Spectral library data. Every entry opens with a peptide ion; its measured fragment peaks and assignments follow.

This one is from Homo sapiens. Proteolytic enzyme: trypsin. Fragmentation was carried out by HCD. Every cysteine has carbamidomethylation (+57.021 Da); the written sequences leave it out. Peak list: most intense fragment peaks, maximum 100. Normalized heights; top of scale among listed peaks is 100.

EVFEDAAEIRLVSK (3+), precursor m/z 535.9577
#1 102.056,"7" a1
#2 103.055,"2"
#3 115.087,"1" int AA-CO
#4 120.082,"100" imm. F
#5 129.103,"12" y1-H2O
#6 130.066,"1"
#7 130.087,"6" y1-NH3
#8 136.076,"16"
#9 138.092,"3"
#10 143.082,"1" int AA
#11 147.114,"12" y1
#12 155.118,"1"
#13 156.103,"3"
#14 159.077,"4" int DA-CO
#15 159.092,"1"
#16 167.056,"1"
#17 173.093,"1" int AE-CO
#18 173.129,"4"
#19 183.114,"33"
#20 186.092,"3"
#21 187.072,"5" int DA
#22 199.072,"1"
#23 201.090,"2" int AE
#24 201.124,"50" a2
#25 211.109,"8" b2-H2O
#26 216.135,"5" y2-H2O
#27 219.150,"2"
#28 227.067,"2" int ED-H2O
#29 229.119,"10" b2
#30 234.146,"18" y2
#31 244.166,"2"
#32 245.078,"3" int ED
#33 249.124,"24" int FE-CO
#34 253.119,"6"
#35 258.110,"3" int DAA
#36 272.124,"1" int AAE
#37 277.119,"19" int FE
#38 298.105,"3" int EDA-H2O
#39 299.063,"7"
#40 316.116,"3" int EDA
#41 330.182,"1"
#42 333.216,"2" y3
#43 341.147,"1"
#44 358.178,"4" b3-H2O
#45 358.246,"6" y6 2+
#46 369.142,"2"
#47 387.153,"3" int EDAA
#48 392.146,"9" int FED
#49 393.189,"1"
#50 415.038,"2"
#51 419.161,"1"
#52 422.768,"4" y7 2+
#53 446.302,"2" y4
#54 448.241,"1"
#55 453.916,"4"
#56 458.286,"9" y8 2+
#57 459.919,"6" y12 3+
#58 463.184,"2" int FEDA
#59 466.728,"1"
#60 476.869,"2"
#61 493.806,"23" y9 2+
#62 498.188,"1"
#63 542.312,"2" y10-H2O 2+
#64 542.810,"2" y10-NH3 2+
#65 551.319,"53" y10 2+
#66 602.402,"5" y5
#67 606.836,"18" y11-H2O 2+
#68 615.841,"36" y11 2+
#69 656.344,"1"
#70 671.364,"5"
#71 680.365,"2" y12-H2O 2+
#72 689.375,"34" y12 2+
#73 700.336,"1"
#74 715.485,"9" y6
#75 716.498,"3"
#76 753.463,"2"
#77 769.434,"2"
#78 827.508,"1" y7-NH3
#79 840.503,"2"
#80 844.530,"9" y7
#81 868.493,"4"
#82 915.567,"10" y8
#83 955.530,"2"
#84 956.519,"1"
#85 973.527,"1"
#86 979.527,"2"
#87 986.602,"4" y9
#88 997.537,"2"
#89 1084.571,"2"
#90 1101.632,"8" y10
#91 1116.614,"1"
#92 1144.605,"3"
#93 1231.646,"2"
Posterior probability: 0.99

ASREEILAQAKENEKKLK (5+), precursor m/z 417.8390
#1 101.072,"12" imm. Q
#2 102.056,"11" imm. E
#3 102.599,"2"
#4 110.072,"8"
#5 120.081,"4"
#6 129.102,"100" y1-H2O
#7 130.086,"12" y1-NH3
#8 136.075,"3"
#9 141.103,"2"
#10 145.097,"3"
#11 147.113,"18" y1
#12 155.081,"7"
#13 157.134,"9"
#14 173.092,"2"
#15 174.926,"2"
#16 175.119,"10"
#17 182.092,"3"
#18 183.077,"11"
#19 185.128,"4"
#20 197.129,"3"
#21 197.165,"2"
#22 199.181,"3"
#23 200.103,"16"
#24 200.140,"8"
#25 227.115,"3"
#26 240.135,"4"
#27 243.150,"2"
#28 244.140,"3"
#29 257.195,"2"
#30 260.197,"13" y2
#31 265.633,"3"
#32 267.677,"2"
#33 273.137,"2"
#34 292.693,"3"
#35 302.323,"2"
#36 304.162,"9"
#37 308.022,"2"
#38 315.179,"3" b3
#39 329.678,"4"
#40 345.189,"3"
#41 351.203,"2"
#42 373.183,"9" int SRE
#43 388.290,"3" y3
#44 400.234,"3"
#45 416.226,"3" a4
#46 444.219,"3" b4
#47 474.232,"14"
#48 484.218,"2"
#49 500.294,"2" y8-NH3 2+
#50 502.225,"45" int SREE
#51 508.808,"7" y8 2+
#52 516.386,"4" y4
#53 526.805,"2"
#54 527.278,"2"
#55 528.277,"4" int REEI
#56 530.256,"17"
#57 535.325,"2" y9-H2O 2+
#58 544.325,"11" y9 2+
#59 545.267,"10" a5
#60 553.799,"3"
#61 570.818,"3"
#62 573.262,"27" b5
#63 587.311,"8"
#64 590.841,"3"
#65 597.299,"4"
#66 599.345,"10" y10-H2O 2+
#67 599.846,"18" y10-NH3 2+
#68 613.359,"4"
#69 615.310,"34"
#70 629.321,"3"
#71 632.777,"2"
#72 643.875,"13" y11 2+
#73 650.348,"2"
#74 686.342,"4" b6
#75 700.402,"3"
#76 728.395,"4"
#77 742.411,"4"
#78 759.472,"4" y6
#79 870.502,"8" y7-H2O
#80 888.510,"10" y7
#81 1016.610,"4" y8
#82 1087.640,"4" y9
#83 1704.656,"3"
#84 1895.846,"2"
Posterior probability: 0.99

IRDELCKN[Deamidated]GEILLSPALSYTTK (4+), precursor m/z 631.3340
#1 101.071,"15"
#2 102.055,"23" imm. E
#3 110.072,"22"
#4 120.081,"57"
#5 129.102,"100" y1-H2O
#6 130.086,"25" y1-NH3
#7 133.043,"9" imm. C(cam)
#8 136.075,"58" imm. Y
#9 141.102,"36" int PA-CO
#10 143.118,"11"
#11 147.113,"37" y1
#12 157.097,"15" int SP-CO
#13 157.133,"19" int AL-CO
#14 159.076,"11" int GE-CO
#15 169.097,"37" int PA
#16 170.117,"5"
#17 171.149,"11"
#18 173.128,"26" int LS-CO
#19 175.119,"38"
#20 183.113,"8" int LS-H2O
#21 185.091,"18" int SP
#22 185.127,"10" int AL
#23 187.071,"5" int GE
#24 187.144,"9"
#25 197.128,"13"
#26 199.180,"22" int IL-CO
#27 201.123,"48" int LS
#28 213.086,"5"
#29 215.139,"19" int EL-CO
#30 223.107,"9" int SY-CO
#31 226.118,"11"
#32 227.175,"13" int IL
#33 229.118,"22"
#34 243.133,"6" int EL
#35 244.165,"9"
#36 247.107,"9"
#37 248.160,"16" y2
#38 251.102,"5" int SY
#39 253.166,"14" b2-NH3
#40 256.129,"18" int SPA
#41 282.180,"10" int PAL
#42 292.226,"14"
#43 300.153,"5" y5 2+
#44 302.098,"27" int N[Deamidated]GE
#45 345.222,"12"
#46 346.176,"10"
#47 349.208,"18" y3
#48 351.204,"6"
#49 369.213,"5" int LSPA
#50 385.214,"10" b3
#51 415.181,"9" int N[Deamidated]GEI
#52 440.742,"51" y8 2+
#53 460.248,"10"
#54 461.384,"19"
#55 486.264,"5" a4
#56 512.272,"21" y4
#57 514.258,"32" b4
#58 543.274,"13"
#59 544.266,"5" b9 2+
#60 549.783,"12"
#61 572.293,"6"
#62 579.304,"25"
#63 599.298,"48" y5
#64 599.777,"5" b10-H2O 2+
#65 608.783,"37" b10 2+
#66 627.345,"46" b5
#67 642.322,"10"
#68 642.816,"11"
#69 651.327,"34"
#70 656.336,"15"
#71 656.814,"5" b11-NH3 2+
#72 665.326,"54" b11 2+
#73 696.368,"12"
#74 698.353,"5"
#75 698.857,"12"
#76 700.346,"5"
#77 703.306,"10"
#78 707.873,"31"
#79 708.364,"22"
#80 712.387,"49" y6
#81 714.384,"5"
#82 720.402,"11"
#83 721.866,"31" b12 2+
#84 727.333,"9"
#85 728.330,"13"
#86 759.411,"25"
#87 783.421,"47" y7
#88 784.435,"18"
#89 787.372,"48" b6
#90 804.397,"18"
#91 826.392,"6"
#92 827.395,"10"
#93 828.422,"17"
#94 858.489,"5"
#95 859.482,"12" y16-H2O 2+
#96 880.475,"77" y8
#97 915.472,"26" b7
#98 929.473,"13"
#99 967.511,"25" y9
#100 1030.507,"12" b8
Posterior probability: 0.99

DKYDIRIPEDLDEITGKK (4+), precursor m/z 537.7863
#1 149.045,"8"
#2 159.092,"2"
#3 167.055,"14"
#4 168.056,"6"
#5 175.090,"7"
#6 175.119,"4"
#7 186.124,"6" int GK
#8 191.118,"15"
#9 209.092,"6"
#10 215.139,"5" int IT
#11 217.142,"7" y4 2+
#12 219.112,"7"
#13 223.063,"7"
#14 224.064,"2"
#15 226.118,"16" b2-H2O
#16 227.103,"3" b2-NH3
#17 229.118,"4" int DI
#18 239.095,"9"
#19 244.129,"9" b2
#20 245.077,"6" int ED
#21 273.684,"4" y5 2+
#22 275.208,"2" y2
#23 281.049,"7"
#24 282.051,"9"
#25 287.171,"5" int TGK
#26 297.083,"2"
#27 299.061,"100"
#28 301.059,"48"
#29 310.177,"4"
#30 329.199,"11" y6-H2O 2+
#31 332.229,"12" y3
#32 334.139,"14"
#33 338.205,"3" y6 2+
#34 342.129,"5" int PED
#35 344.974,"2"
#36 359.027,"8"
#37 360.028,"12"
#38 361.025,"7"
#39 395.719,"6" y7 2+
#40 407.191,"4" b3
#41 415.036,"12"
#42 415.263,"2" y4-H2O
#43 416.037,"38"
#44 417.034,"27"
#45 433.277,"60" y4
#46 452.262,"4" y8 2+
#47 452.754,"5"
#48 481.248,"19"
#49 504.108,"38"
#50 509.029,"2" y17 4+
#51 515.951,"2"
#52 516.286,"6"
#53 520.139,"8"
#54 522.218,"19" b4
#55 529.344,"5"
#56 533.532,"4" p-NH3 4+
#57 533.783,"8" p-NH3 4+ M+1
#58 542.974,"20" y14 3+
#59 546.360,"21" y5
#60 549.313,"6"
#61 565.792,"6" b9 2+
#62 570.241,"5" int PEDLD
#63 593.304,"24"
#64 614.305,"5" b10-H2O 2+
#65 622.821,"4" y11 2+
#66 623.310,"44" b10 2+
#67 630.003,"2"
#68 635.670,"15" y16 3+
#69 639.862,"3"
#70 657.390,"4" y6-H2O
#71 665.852,"2"
#72 675.402,"12" y6
#73 678.357,"9"
#74 679.850,"17" b11 2+
#75 686.416,"6"
#76 696.382,"8"
#77 704.385,"6"
#78 704.886,"7"
#79 724.398,"11"
#80 728.360,"2" b12-H2O 2+
#81 728.856,"4" b12-NH3 2+
#82 737.365,"32" b12 2+
#83 740.371,"6"
#84 744.371,"2"
#85 745.347,"2"
#86 765.403,"2"
#87 772.416,"4" y7-H2O
#88 787.887,"2"
#89 788.388,"4"
#90 790.430,"21" y7
#91 801.885,"28" b13 2+
#92 814.481,"2"
#93 839.428,"6"
#94 855.400,"16"
#95 864.435,"4"
#96 904.491,"4" b7
#97 952.507,"4"
#98 1002.491,"9"
#99 1230.597,"3"
#100 1359.637,"2"
Posterior probability: 0.99